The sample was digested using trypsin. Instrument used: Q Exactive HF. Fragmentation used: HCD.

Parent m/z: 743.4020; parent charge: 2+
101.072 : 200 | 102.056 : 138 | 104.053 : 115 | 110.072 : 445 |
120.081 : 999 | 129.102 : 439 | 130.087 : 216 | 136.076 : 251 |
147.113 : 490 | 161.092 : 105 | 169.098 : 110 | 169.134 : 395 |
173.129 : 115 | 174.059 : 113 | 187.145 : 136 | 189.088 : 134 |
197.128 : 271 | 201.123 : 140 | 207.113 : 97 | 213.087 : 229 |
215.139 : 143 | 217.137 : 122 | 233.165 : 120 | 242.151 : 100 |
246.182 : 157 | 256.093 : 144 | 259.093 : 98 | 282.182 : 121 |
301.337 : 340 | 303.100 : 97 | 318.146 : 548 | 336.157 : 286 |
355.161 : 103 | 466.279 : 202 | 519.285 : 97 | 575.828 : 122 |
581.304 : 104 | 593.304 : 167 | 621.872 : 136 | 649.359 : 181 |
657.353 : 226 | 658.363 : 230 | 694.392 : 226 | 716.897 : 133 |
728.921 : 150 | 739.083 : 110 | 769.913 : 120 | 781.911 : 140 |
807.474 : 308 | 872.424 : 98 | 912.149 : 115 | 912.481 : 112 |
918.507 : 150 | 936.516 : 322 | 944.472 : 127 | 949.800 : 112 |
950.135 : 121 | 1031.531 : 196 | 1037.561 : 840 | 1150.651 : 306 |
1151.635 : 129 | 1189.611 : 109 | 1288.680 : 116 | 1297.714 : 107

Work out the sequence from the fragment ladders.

At charge 2+, a precursor m/z of 743.4020 gives a neutral mass of 1484.789 Da.

y-ion ladder, read starting at the C-terminus, from H2O plus a proton (19.018):
y1 147.113: +128.095 = K
y3 466.279: +319.166 = a gap (could be R + Y, in either order)
y4 581.304: +115.025 = D
y5 694.392: +113.088 = L/I
y6 807.474: +113.082 = L/I
y7 936.516: +129.042 = E
y8 1037.561: +101.045 = T
y9 1150.651: +113.090 = L/I
y10 1297.714: +147.063 = F
From: last y ion; to: whole peptide (MH+); difference: 188.08 = a gap (could be S + T, in either order)

b ladder, starting at 1.007 for a proton, read from the N-terminus:
b2 189.088: +188.081 = a gap (could be G + M, or S + T, in either order)
b3 336.157: +147.069 = F

Together the steps give {188.081}FLTELLD{319.166}K, with each open stretch written as its mass. Each L may be isoleucine.

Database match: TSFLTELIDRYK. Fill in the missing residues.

TS accounts for the 188.081 gap (calc. 188.080).
RY accounts for the 319.166 gap (calc. 319.164).
Peptide mass: 1484.787 Da (calculated).

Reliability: 99%
Annotation: immonium E at 102.056, immonium F at 120.081, y_1-H2O at 129.102, y_1-NH3 at 130.087, immonium Y at 136.076, y_1 at 147.113, a_2 at 161.092, int(LT-CO) at 187.145, b_2 at 189.088, int(LT-H2O) at 197.128, int(LT) at 215.139, b_3-H2O at 318.146, b_3 at 336.157, y_3 at 466.279, y_8^2+ at 519.285, y_9^2+ at 575.828, y_4 at 581.304, y_10^2+ at 649.359, y_5 at 694.392, y_6 at 807.474, y_7-H2O at 918.507, y_7 at 936.516, y_8 at 1037.561, y_9 at 1150.651, y_10 at 1297.714